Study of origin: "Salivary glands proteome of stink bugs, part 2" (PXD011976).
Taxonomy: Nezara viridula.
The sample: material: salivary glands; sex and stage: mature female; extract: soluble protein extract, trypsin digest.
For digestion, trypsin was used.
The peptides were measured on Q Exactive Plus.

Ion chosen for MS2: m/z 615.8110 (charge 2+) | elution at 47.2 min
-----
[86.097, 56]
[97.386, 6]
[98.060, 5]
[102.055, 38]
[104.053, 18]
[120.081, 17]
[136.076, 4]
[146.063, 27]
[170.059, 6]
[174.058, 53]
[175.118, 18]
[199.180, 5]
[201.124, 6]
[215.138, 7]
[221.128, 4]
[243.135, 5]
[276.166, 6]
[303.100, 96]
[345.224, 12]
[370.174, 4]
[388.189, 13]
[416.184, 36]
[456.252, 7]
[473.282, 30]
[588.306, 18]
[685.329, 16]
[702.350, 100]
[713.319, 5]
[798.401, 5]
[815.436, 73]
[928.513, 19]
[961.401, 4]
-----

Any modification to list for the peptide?
Yes. Modification(s): acetylation on the N-terminus.

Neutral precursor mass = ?
1229.607 Da, found by subtracting 1.00728 from the m/z and multiplying the difference by 2.

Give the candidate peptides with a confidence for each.
[+42.0106]-MELLNDQGLR
Estimated confidence: confident, 99%
Also possible: none in contention

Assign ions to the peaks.
86.097 imm(L/I), 102.055 imm(E), 104.053 imm(M), 146.063 a1, 174.058 b1, 175.118 y1, 215.138 internal-EL-CO, 243.135 internal-EL, 303.100 b2, 345.224 y3, 388.189 a3, 416.184 b3, 456.252 y4-NH3, 473.282 y4, 588.306 y5, 685.329 y6-NH3, 702.350 y6, 798.401 y7-NH3, 815.436 y7, 928.513 y8